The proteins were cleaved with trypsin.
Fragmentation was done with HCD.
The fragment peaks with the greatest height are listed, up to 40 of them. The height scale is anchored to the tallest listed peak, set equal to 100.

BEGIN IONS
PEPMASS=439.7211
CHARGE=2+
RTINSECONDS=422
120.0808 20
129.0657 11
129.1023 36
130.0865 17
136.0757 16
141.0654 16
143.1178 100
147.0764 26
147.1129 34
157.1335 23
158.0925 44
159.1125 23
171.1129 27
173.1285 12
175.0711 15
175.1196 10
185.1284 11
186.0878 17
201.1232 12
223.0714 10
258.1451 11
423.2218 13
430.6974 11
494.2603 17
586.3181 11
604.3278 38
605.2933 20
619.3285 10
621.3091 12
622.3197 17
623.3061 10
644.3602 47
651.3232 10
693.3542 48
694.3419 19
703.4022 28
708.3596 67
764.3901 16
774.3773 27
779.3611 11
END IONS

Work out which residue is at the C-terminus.
Lysine, symbol K.

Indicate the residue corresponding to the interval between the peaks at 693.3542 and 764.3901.
Gap of 71.0359 observed, consistent with residue mass 71.0371 for alanine (A).

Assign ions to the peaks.
120.08 immonium F, 129.10 y1-H2O, 130.09 y1-NH3, 147.11 y1, 158.09 a2, 186.09 b2, 258.15 y2-H2O, 423.22 y3, 494.26 y4, 605.29 y5-NH3, 622.32 y5, 693.35 y6, 764.39 y7

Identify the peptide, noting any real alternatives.
1. NAAQAFEK | very strong, 99%

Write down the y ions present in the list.
y1, y3, y4, y5, y6 and y7.

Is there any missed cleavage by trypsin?
The peptide contains none.